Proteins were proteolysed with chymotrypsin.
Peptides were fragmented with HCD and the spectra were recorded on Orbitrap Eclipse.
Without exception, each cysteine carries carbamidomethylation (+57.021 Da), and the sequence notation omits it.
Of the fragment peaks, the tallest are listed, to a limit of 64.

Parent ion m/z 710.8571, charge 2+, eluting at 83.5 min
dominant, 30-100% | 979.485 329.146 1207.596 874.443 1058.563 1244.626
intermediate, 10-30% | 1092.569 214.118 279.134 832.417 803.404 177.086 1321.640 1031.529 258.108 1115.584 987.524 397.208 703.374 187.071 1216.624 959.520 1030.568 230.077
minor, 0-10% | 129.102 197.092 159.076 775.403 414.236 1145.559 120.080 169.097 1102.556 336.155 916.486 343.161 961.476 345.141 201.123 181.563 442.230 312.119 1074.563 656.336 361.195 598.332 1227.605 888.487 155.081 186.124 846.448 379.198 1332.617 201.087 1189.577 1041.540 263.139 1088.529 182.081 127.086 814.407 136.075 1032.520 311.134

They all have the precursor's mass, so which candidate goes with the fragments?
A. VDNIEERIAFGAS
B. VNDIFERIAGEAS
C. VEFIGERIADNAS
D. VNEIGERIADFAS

B: VNDIFERIAGEAS.

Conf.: very strong
Peak identities:
- y2+, 177.086
- y7+, 703.374
- y8+, 832.417
- y9+, 979.485
- y10+, 1092.569
- y11+, 1207.596
- y12+, 1321.640
- b2+, 214.118
- b3+, 329.146
- b4+, 442.230
- b7+, 874.443
- b8+, 987.524
- b9+, 1058.563
- b10+, 1115.584
- b11+, 1244.626
- y2-H2O+, 159.076
- y4-H2O+, 345.141
- y8-H2O+, 814.407
- y9-H2O+, 961.476
- y10-H2O+, 1074.563
- y11-H2O+, 1189.577
- b2-NH3+, 197.092
- b3-H2O+, 311.134
- b3-NH3+, 312.119
- b9-NH3+, 1041.540
- b11-NH3+, 1227.605
- a2+, 186.124
- a4+, 414.236
- a7+, 846.448
- a9+, 1030.568
- internal GE, 187.071
- internal EA, 201.087
- internal ND, 230.077
- internal AGE, 258.108
- internal NDI, 343.161
- immonium F, 120.080